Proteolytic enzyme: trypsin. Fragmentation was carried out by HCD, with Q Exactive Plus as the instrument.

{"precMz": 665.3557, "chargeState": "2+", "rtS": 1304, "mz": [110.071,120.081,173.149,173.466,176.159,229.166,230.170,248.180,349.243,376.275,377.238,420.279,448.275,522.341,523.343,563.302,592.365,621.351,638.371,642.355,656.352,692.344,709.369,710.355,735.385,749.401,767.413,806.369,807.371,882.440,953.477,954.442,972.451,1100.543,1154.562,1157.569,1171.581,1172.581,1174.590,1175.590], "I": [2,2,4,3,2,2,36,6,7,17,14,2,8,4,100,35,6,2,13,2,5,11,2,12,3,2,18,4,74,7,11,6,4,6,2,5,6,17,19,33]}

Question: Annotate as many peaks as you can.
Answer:
mz,ion
120.081,imm F
230.170,whole tag
349.243,a1
376.275,y1
377.238,b1
420.279,a2
448.275,b2
523.343,y2
563.302,b3
638.371,y3
656.352,precursor-H2O^2
692.344,b4
749.401,y4-H2O
767.413,y4
807.371,b5
882.440,y5
953.477,y6
954.442,b6

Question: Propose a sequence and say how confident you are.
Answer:
1) (tmt)-FADEN(deam)FK(tmt) (prob. 0.99)

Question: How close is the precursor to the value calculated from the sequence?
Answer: Error -3.7 ppm vs. calculated m/z 665.3582.

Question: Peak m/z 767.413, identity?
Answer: What appears at m/z 767.413 is y4, namely the last 4 residues (ENFK), charge 1+.